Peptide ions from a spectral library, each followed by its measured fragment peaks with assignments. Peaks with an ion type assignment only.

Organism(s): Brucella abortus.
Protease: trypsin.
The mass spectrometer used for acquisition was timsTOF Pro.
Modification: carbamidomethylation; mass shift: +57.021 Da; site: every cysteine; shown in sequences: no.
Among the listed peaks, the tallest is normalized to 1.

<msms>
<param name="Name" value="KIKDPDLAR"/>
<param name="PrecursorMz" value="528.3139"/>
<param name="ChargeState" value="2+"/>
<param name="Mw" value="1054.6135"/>
<mz_array>242.189 328.117 359.235 370.280 399.211 467.293 485.311 553.312 554.292 564.344 571.321 686.344 697.384 814.443 881.511 927.531 1055.622</mz_array>
<intensity_array>0.02 0.02 0.02 0.01 0.03 0.04 0.07 0.01 0.02 0.01 0.58 0.19 0.02 0.39 0.01 0.13 1.00</intensity_array>
<assignment>"b2" "internal DPD" "y3" "b3" "y7-NH3++" "b4-H2O" "b4" "y5-H2O" "y5-NH3" "b5-H2O" "y5" "y6" "b6" "y7" "b8" "y8" "parent"</assignment>
</msms>
Assignment confidence: confident

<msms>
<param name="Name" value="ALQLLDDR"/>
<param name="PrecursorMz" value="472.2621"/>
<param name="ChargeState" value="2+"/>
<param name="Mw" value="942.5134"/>
<mz_array>290.146 313.186 371.200 387.164 388.142 405.173 518.258 631.339 637.346 741.389 742.379 759.400</mz_array>
<intensity_array>0.38 0.04 0.21 0.03 0.05 0.30 0.75 1.00 0.03 0.03 0.51 1.00</intensity_array>
<assignment>"y2" "b3" "y6-H2O++" "y3-H2O" "y3-NH3" "y3" "y4" "y5" "b6-NH3" "y6-H2O" "y6-NH3" "y6"</assignment>
</msms>
Assignment confidence: confident

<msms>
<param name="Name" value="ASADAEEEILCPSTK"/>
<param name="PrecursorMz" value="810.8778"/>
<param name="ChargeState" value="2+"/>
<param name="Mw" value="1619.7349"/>
<mz_array>345.143 398.165 432.244 545.225 592.280 705.366 818.439 916.391 947.483 1076.521 1205.567</mz_array>
<intensity_array>0.26 0.17 0.50 0.12 1.00 0.51 0.18 0.23 0.55 0.20 0.27</intensity_array>
<assignment>"b4" "b5-H2O" "y4" "b6" "y5" "y6" "y7" "b9" "y8" "y9" "y10"</assignment>
</msms>
Assignment confidence: confident

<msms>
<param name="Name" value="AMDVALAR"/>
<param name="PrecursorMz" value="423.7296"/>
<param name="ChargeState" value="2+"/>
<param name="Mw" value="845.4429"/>
<mz_array>246.158 318.115 359.243 413.257 417.178 430.280 529.345 626.350 644.374 775.409</mz_array>
<intensity_array>0.03 0.07 0.04 0.05 0.05 0.47 0.33 0.06 1.00 0.06</intensity_array>
<assignment>"y2" "b3" "y3" "y4-NH3" "b4" "y4" "y5" "y6-H2O" "y6" "y7"</assignment>
</msms>
Assignment confidence: confident

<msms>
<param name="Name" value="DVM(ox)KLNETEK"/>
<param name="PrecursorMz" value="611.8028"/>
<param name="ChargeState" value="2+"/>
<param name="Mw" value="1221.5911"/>
<mz_array>298.139 362.141 377.204 504.751 554.288 579.805 620.286 861.479 944.507 1008.497</mz_array>
<intensity_array>0.19 0.32 0.35 0.53 0.12 1.00 0.60 0.58 0.21 0.62</intensity_array>
<assignment>"b3-CH4SO" "b3" "y3" "y8++" "y9++" "parent-CH4SO++" "y5" "y7" "y8-CH4SO" "y8"</assignment>
</msms>
Assignment confidence: confident